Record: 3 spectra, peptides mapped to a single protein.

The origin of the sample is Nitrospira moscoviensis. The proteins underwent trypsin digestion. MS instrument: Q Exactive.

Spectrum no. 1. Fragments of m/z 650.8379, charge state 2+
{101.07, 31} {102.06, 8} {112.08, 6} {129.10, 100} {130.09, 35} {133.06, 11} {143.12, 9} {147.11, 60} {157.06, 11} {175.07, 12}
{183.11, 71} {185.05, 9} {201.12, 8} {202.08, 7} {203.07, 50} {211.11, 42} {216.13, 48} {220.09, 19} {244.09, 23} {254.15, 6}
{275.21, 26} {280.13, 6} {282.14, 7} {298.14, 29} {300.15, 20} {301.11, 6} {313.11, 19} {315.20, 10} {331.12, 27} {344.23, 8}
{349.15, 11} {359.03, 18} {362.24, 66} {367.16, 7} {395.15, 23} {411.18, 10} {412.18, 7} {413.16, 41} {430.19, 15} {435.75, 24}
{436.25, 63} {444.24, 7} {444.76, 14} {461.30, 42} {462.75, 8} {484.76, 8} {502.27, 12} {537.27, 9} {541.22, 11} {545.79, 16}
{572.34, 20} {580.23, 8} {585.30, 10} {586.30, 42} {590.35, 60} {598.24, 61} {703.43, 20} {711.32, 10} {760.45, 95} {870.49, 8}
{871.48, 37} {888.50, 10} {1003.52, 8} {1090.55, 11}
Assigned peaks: imm Q = 101.07, imm E = 102.06, y1-18 = 129.10, y1-17 = 130.09, y1 = 147.11, int. SD-28 = 175.07, a2 = 183.11, int. SD-18 = 185.05, int. SD = 203.07, b2 = 211.11, int. SK = 216.13, int. DQ = 244.09, y2 = 275.21, b3-18 = 280.13, int. GIE-18 = 282.14, b3 = 298.14, int. GIE = 300.15, int. DQG = 301.11, int. SDQ-18 = 313.11, int. VSK = 315.20, int. SDQ = 331.12, y3-18 = 344.23, y3 = 362.24, b4-18 = 395.15, b4 = 413.16, int. VSDQ = 430.19, y8-18^2 = 435.75, y8-17^2 = 436.25, int. EVSK = 444.24, y8^2 = 444.76, y4 = 461.30, y9^2 = 502.27, y10-17^2 = 537.27, b5 = 541.22, y10^2 = 545.79, y5-18 = 572.34, b6-18 = 580.23, y5 = 590.35, b6 = 598.24, y6 = 703.43, b7 = 711.32, y7 = 760.45, y8-17 = 871.48, y8 = 888.50
Candidate: [Gln->pyro-Glu]-QVSDQGIEVSKK (high)

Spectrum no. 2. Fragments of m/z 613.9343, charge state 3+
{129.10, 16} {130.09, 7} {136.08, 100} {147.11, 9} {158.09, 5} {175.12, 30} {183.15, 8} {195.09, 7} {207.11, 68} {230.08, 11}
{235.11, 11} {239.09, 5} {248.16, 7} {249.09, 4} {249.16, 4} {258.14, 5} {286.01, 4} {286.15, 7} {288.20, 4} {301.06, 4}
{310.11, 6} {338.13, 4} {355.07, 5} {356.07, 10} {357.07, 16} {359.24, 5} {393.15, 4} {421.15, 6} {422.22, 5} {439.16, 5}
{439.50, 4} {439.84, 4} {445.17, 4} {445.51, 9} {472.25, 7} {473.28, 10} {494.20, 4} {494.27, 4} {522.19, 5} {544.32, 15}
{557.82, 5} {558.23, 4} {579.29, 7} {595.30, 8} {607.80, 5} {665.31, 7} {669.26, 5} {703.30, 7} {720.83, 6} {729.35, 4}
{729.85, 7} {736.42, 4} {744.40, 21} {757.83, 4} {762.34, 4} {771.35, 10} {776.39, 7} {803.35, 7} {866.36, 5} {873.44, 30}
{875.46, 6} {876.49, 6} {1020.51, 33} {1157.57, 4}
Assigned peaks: imm Y = 136.08, y1-17 = 158.09, y1 = 175.12, int. GH = 195.09, a2 = 207.11, b2 = 235.11, y2 = 288.20, int. DGH = 310.11, y3 = 359.24, int. EDGH = 439.16, y4 = 473.28, y5 = 544.32, y10^2 = 579.29, y11^2 = 607.80, y12^2 = 665.31, y13-18^2 = 720.83, y7 = 744.40, y14-64^2 = 771.35, y14^2 = 803.35, y8 = 873.44, y9 = 1020.51, y10 = 1157.57
Candidate: AYM[Oxidation]EDGHFEEAANALR (high)

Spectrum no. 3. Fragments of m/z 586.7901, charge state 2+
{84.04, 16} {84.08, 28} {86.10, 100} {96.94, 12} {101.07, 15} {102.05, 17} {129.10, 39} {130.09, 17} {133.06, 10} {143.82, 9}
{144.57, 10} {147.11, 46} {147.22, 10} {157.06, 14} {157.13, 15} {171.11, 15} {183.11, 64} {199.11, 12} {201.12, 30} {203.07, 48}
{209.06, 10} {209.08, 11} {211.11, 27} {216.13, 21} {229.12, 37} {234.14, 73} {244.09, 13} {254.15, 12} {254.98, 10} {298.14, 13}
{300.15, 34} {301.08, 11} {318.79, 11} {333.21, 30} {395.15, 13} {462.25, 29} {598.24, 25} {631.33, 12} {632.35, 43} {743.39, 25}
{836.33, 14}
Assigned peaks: a1 = 84.04, imm K-17 = 84.08, imm L/I = 86.10, imm Q = 101.07, imm E = 102.05, y1-18 = 129.10, y1-17 = 130.09, y1 = 147.11, int. GI = 171.11, a2 = 183.11, int. EV-28 = 201.12, int. SD = 203.07, b2 = 211.11, y2-18 = 216.13, int. EV = 229.12, y2 = 234.14, int. DQ = 244.09, b3 = 298.14, int. GIE = 300.15, y3 = 333.21, b4-18 = 395.15, y4 = 462.25, b6 = 598.24, y6 = 632.35, y7-17 = 743.39
Candidate: [Gln->pyro-Glu]-QVSDQGIEVSK (high)

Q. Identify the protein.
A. Uncharacterized protein (NITMOv2_3600, A0A0K2GHA6).

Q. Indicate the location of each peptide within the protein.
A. AYMEDGHFEEAANALR (29-44), QVSDQGIEVSK (75-85), QVSDQGIEVSKK (75-86).

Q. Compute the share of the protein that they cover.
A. Residue count: 28 covered of 105 total (27%).